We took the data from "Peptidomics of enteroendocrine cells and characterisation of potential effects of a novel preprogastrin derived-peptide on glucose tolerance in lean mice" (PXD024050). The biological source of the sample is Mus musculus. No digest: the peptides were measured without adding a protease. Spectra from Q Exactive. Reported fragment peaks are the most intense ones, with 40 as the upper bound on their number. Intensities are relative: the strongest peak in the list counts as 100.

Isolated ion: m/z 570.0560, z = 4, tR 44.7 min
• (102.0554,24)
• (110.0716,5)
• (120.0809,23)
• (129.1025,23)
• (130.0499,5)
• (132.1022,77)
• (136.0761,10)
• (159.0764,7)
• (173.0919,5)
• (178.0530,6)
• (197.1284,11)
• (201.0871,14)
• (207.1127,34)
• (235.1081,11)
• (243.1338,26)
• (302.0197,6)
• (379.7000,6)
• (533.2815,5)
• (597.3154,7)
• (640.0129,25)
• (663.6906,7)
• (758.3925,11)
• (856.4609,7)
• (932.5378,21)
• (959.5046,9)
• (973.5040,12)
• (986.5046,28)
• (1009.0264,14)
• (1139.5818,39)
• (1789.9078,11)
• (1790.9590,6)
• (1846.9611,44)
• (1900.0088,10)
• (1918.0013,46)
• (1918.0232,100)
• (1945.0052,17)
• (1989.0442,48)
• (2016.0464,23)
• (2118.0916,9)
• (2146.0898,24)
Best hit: SFARAPQLDLKRQYDGVAEL (prob. 90%)
Modified residues: none
Mass error: +1.6 ppm
Backbone bonds with an ion: 9 of 19
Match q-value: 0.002
Source protein: Secretogranin-1 (Chgb, P16014)
Protein positions: 588-607
Neutral mass: 2276.195 Da
Peak labels:
immonium E 102.06
immonium F 120.08
y1 132.10
immonium Y 136.08
internal AE-CO 173.09
internal AE 201.09
a2 207.11
b2 235.11
y2-H2O 243.13
b7^2 379.70
b5 533.28
b15^3 597.32
b7 758.39
b17^2 973.50
b9 986.50
b18^2 1009.03
b15 1789.91
b16 1846.96
a19 2118.09
b19 2146.09